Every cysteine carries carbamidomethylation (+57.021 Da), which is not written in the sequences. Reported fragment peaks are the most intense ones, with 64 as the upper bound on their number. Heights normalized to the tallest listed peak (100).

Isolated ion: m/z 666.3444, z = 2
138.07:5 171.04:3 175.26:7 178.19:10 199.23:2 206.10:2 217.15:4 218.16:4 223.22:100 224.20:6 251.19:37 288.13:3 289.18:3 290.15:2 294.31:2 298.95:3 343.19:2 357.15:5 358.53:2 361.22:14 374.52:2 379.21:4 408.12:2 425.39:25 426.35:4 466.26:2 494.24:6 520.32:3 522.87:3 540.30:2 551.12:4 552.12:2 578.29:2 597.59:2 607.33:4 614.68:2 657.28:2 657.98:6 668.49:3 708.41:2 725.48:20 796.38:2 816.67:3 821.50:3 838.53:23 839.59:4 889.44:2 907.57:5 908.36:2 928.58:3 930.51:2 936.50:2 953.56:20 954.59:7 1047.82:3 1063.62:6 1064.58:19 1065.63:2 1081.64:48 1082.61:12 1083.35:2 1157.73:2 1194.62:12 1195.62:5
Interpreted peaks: 175.26 = y1, 425.39 = y3, 540.30 = y4, 668.49 = y5, 725.48 = y6, 838.53 = y7, 953.56 = y8, 1081.64 = y9, 1194.62 = y10, 251.19 = b2, 379.21 = b3, 494.24 = b4, 607.33 = b5, 907.57 = b8, 1157.73 = b10, 708.41 = y6-NH3, 821.50 = y7-NH3, 936.50 = y8-NH3, 1063.62 = y9-H2O, 1064.58 = y9-NH3, 361.22 = b3-H2O, 889.44 = b8-H2O, 223.22 = a2, 426.35 = y3 isotope, 839.59 = y7 isotope, 954.59 = y8 isotope, 1065.63 = y9-NH3 isotope, 1082.61 = y9 isotope, 1195.62 = y10 isotope
Peptide matches:
- HIQDIGQDHLR (99%)
Calculated mass: 1330.6742 Da | Precursor mass error: +0.0 ppm | Bond coverage: 9 of 10 | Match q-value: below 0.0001 | Measured neutral mass: 1330.674 Da

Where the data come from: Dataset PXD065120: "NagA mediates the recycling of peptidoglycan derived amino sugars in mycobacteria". The material is from Mycolicibacterium smegmatis. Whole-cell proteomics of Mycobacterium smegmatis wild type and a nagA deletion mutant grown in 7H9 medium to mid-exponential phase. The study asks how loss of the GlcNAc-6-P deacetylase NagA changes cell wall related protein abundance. Sample details: material: whole cells; medium: Middlebrook 7H9; time: mid-exponential phase (OD600 0.8); genotype: wild type. Enzyme: trypsin. The peptides were measured on Orbitrap Fusion. Fragments were measured at unit resolution, so match them within 0.5 m/z.